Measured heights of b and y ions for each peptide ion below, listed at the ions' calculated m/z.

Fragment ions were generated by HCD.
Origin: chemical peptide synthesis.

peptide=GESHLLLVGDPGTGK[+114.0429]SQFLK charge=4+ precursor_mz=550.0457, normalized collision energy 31
588.822[100] y10^2+
750.414[31] b7
637.330[29] b6
674.846[17] y12^2+
724.381[11] y13^2+
524.246[8] b5
147.113[7] y1
622.356[7] y5
646.336[6] y11^2+
921.515[6] y7
1022.563[4] y8
1079.584[4] y9
187.071[3] b2
260.197[3] y2
375.711[3] b7^2+
1176.637[3] y10
319.169[2] b6^2+
392.884[2] y10^3+
407.265[2] y3
411.162[2] b4
540.296[2] y9^2+
780.923[2] y14^2+
1021.531[2] b10
511.785[1] y8^2+
535.324[1] y4
667.341[1] b14^2+
849.483[1] b8
864.494[1] y6

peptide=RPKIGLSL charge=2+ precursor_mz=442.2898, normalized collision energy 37
219.134[100] y2
552.362[79] b5
132.102[71] y1
665.446[42] b6
382.256[30] b3
254.161[28] b2
495.340[24] b4
752.478[15] b7
376.742[12] b7^2+
333.227[9] b6^2+
276.684[6] b5^2+
364.239[6] y7^2+
248.174[5] b4^2+
727.471[4] y7
630.419[2] y6
502.324[1] y5

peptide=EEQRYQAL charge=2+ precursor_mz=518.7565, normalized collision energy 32
132.102[100] y1
834.374[86] b6
203.139[68] y2
778.421[63] y6
905.411[39] b7
417.691[25] b6^2+
650.362[21] y5
706.315[21] b5
543.252[20] b4
453.209[19] b7^2+
907.463[15] y7
259.092[14] b2

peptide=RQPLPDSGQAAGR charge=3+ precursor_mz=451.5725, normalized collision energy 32
285.167[100] b2
495.304[96] b4
374.215[68] y4
646.327[32] y7
303.178[31] y3
707.383[28] b6
858.406[25] y9
559.295[22] y6
502.273[19] y5
761.354[16] y8
191.614[13] b3^2+
232.140[11] y2
429.707[11] y9^2+
175.119[8] y1
851.437[7] b8
794.416[5] b7
382.220[4] b3
248.156[3] b4^2+
397.711[2] b7^2+
426.222[2] b8^2+
525.770[1] b10^2+
979.496[1] b9

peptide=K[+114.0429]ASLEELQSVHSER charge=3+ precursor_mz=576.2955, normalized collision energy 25
707.352[100] y12^2+
528.253[35] y4
714.353[35] y6
772.384[24] b6
314.182[23] b2
742.871[22] y13^2+
607.294[19] y10^2+
663.836[18] y11^2+
842.411[16] y7
391.194[14] y3
478.251[12] y8^2+
627.321[12] y5
264.630[10] y4^2+
885.468[10] b7
357.680[9] y6^2+
421.709[9] y7^2+
542.773[9] y9^2+
401.214[8] b3
643.341[7] b5
668.846[7] b11^2+
175.119[5] y1
443.237[5] b7^2+
514.298[5] b4
550.783[5] b9^2+
955.496[4] y8
386.695[3] b6^2+
507.267[3] b8^2+
776.884[3] b13^2+
304.162[2] y2
712.362[2] b12^2+
1013.526[2] b8
1084.538[2] y9
1100.558[2] b9
1199.627[2] b10
1213.581[1] y10

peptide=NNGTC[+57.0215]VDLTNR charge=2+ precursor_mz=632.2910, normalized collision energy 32
618.321[100] y5
877.420[79] y7
1035.489[65] y9
503.294[55] y4
717.389[54] y6
229.093[40] b2
390.210[40] y3
978.467[35] y8
175.119[13] y1
286.115[13] b3
289.162[13] y2
387.162[6] b4
439.213[6] y7^2+
489.737[2] y8^2+

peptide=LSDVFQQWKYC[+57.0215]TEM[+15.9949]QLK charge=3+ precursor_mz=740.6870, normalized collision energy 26
903.421[100] y13^2+
1010.469[75] y15^2+
1053.985[64] y16^2+
316.150[33] b3
829.887[26] y12^2+
201.123[25] b2
952.955[25] y14^2+
701.828[17] y10^2+
765.858[16] y11^2+
1088.475[14] y8
608.789[13] y9^2+
415.219[11] b4
765.381[10] y6
925.412[10] y7
562.287[6] b5
535.291[5] y4
664.333[5] y5
147.113[4] y1
1004.484[4] b8
1216.570[4] y9
260.197[3] y2
463.210[3] y7^2+
544.741[3] y8^2+
818.404[3] b7
1402.649[3] y10
690.346[2] b6

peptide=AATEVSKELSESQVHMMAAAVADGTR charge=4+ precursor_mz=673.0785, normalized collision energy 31
519.252[100] y5
333.188[55] y3
448.215[50] y4
618.321[28] y6
965.456[28] b18^2+
1000.974[25] b19^2+
1001.970[23] y19^2+
816.410[20] b8
1036.493[20] b20^2+
689.358[16] y7
880.906[14] y17^2+
929.937[13] b17^2+
962.472[13] y10
143.081[12] b2
849.744[12] y24^3+
1093.513[12] y11
760.395[11] y8
831.432[11] y9
175.119[10] y1
798.897[10] b15^2+
864.417[10] b16^2+
615.790[9] y12^2+
772.869[9] y15^2+
937.448[9] y18^2+
244.129[8] b3
373.172[7] b4
773.047[7] y22^3+
472.240[6] b5
929.494[6] b9
1230.572[6] y12
309.664[5] y6^2+
837.390[5] y16^2+
616.804[3] b12^2+
711.014[3] y20^3+
730.367[3] b14^2+
740.025[3] y21^3+
260.130[2] y5^2+
665.324[2] y13^2+

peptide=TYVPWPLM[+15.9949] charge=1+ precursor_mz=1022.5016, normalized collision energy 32
376.190[100] y3
659.322[23] y5
166.053[19] y1
265.118[8] b2
279.137[8] y2
562.269[8] y4
461.239[3] b4
364.187[2] b3
758.391[2] y6

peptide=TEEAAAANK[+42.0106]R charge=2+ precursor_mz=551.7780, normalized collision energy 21
601.342[100] y5
231.098[89] b2
530.305[82] y4
672.379[67] y6
872.458[54] y8
360.140[49] b3
431.177[46] b4
743.416[44] y7
459.267[39] y3
502.214[38] b5
436.733[28] y8^2+
573.251[28] b6
644.289[12] b7
345.224[6] y2
175.119[5] y1
501.254[5] y9^2+
336.693[2] y6^2+
928.437[2] b9
301.174[1] y5^2+
758.332[1] b8

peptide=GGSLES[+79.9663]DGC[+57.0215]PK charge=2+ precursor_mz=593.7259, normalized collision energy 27
743.243[100] y6
244.166[96] y2
872.286[65] y7
202.082[64] b3
493.188[60] y8^2+
444.209[49] b5
576.245[43] y5
461.218[28] y4
147.113[27] y1
985.370[25] y8
315.166[24] b4
536.704[19] y9^2+
404.196[14] y3
436.646[11] y7^2+

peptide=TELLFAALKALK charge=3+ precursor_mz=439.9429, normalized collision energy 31
861.556[100] y8
714.487[88] y7
231.098[86] b2
643.450[55] y6
431.281[48] y8^2+
572.413[27] y5
487.823[23] y9^2+
459.329[22] y4
331.234[17] y3
974.640[17] y9
344.182[16] b3
147.113[15] y1
357.747[15] y7^2+
544.366[13] y10^2+
322.229[8] y6^2+
260.197[6] y2
457.266[4] b4
286.710[2] y5^2+
608.887[2] y11^2+

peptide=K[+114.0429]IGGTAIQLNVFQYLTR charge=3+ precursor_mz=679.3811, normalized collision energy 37
827.441[100] y6
642.357[72] b6
1040.552[47] y8
755.441[34] b7
680.373[33] y5
552.314[29] y4
926.509[28] y7
1153.636[26] y9
883.500[25] b8
175.119[13] y1
276.167[12] y2
389.251[12] y3
356.229[10] b2
571.320[6] b5
1281.695[6] y10
378.224[5] b7^2+
442.253[5] b8^2+
1110.627[3] b10
413.251[2] b3
470.272[2] b4
641.351[2] y10^2+
321.682[1] b6^2+